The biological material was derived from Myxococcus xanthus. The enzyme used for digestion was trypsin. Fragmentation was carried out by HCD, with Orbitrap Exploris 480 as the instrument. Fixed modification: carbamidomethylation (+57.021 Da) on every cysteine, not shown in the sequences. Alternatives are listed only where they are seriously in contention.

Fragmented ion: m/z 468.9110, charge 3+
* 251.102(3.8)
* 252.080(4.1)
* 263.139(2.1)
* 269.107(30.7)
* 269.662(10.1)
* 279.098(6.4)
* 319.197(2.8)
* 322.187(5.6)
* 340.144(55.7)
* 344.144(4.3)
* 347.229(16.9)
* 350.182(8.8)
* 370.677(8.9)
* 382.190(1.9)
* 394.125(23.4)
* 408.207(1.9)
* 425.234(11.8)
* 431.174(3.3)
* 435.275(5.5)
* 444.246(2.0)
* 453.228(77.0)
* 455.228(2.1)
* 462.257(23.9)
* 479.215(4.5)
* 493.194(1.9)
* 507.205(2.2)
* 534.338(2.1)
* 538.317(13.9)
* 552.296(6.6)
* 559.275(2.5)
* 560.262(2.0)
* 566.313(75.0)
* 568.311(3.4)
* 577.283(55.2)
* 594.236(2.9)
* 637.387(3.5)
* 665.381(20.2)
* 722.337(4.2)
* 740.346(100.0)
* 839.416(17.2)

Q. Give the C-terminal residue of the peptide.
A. Lysine [K].

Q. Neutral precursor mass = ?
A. 1403.711 Da, from (m/z − 1.00728) × 3.

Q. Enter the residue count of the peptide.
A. 12 residues long.

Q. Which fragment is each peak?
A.
  347.229 y(3) +LSK
  462.257 y(4) +D
  577.283 y(5) +D
  740.346 y(6) +Y
  370.677 y(6)^2
  839.416 y(7) +V
  269.107 b(2) +MH
  340.144 b(3) +A
  453.228 b(4) +L
  566.313 b(5) +I
  665.381 b(6) +V
  444.246 y(4)-H2O
  559.275 y(5)-H2O
  560.262 y(5)-NH3
  722.337 y(6)-H2O
  425.234 a(4)
  538.317 a(5)
  637.387 a(6)
  251.102 int YD-CO
  263.139 int VY
  279.098 int YD
  322.187 int HAL
  344.144 int DDL
  394.125 int YDD
  435.275 int HALI
  493.194 int VYDD
  507.205 int YDDL

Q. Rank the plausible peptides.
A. MHALIVYDDLSK - 0.99

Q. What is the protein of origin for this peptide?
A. ATP synthase subunit alpha (atpA, Q07405), residues 254 to 265.